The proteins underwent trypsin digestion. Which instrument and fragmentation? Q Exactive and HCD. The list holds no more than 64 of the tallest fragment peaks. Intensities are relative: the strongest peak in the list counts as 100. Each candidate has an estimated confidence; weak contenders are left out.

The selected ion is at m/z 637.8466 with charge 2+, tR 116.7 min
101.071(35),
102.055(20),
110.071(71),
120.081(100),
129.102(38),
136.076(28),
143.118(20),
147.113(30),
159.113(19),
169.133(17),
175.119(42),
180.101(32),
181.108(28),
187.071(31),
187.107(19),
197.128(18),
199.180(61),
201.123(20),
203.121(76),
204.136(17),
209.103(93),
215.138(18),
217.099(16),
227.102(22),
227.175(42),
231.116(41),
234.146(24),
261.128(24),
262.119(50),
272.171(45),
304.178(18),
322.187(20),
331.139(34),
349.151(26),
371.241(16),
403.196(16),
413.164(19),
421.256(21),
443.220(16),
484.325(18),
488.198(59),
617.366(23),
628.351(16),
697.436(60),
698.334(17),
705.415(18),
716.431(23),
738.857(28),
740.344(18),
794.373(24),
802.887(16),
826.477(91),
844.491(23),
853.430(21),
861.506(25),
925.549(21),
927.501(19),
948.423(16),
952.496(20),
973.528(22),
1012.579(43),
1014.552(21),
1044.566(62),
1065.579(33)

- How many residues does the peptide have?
  Peptide length = 11 residues.

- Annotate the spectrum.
  175.119 -> y1 | 617.366 -> y5 | 716.431 -> y6 | 844.491 -> y7 | 973.528 -> y8 | 1044.566 -> y9 | 231.116 -> b2 | 826.477 -> y7-H2O | 203.121 -> a2 | 101.071 -> imm(Q) | 102.055 -> imm(E)

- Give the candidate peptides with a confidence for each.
  MVAEQVELVTR
Chance of being right: 90%

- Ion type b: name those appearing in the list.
  b2.

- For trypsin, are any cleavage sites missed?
  The peptide contains none.

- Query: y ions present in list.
  y1, y5, y6, y7, y8 and y9.

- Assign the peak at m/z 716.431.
  The signal at m/z 716.431 corresponds to y6, namely the last 6 residues (VELVTR), charge 1+.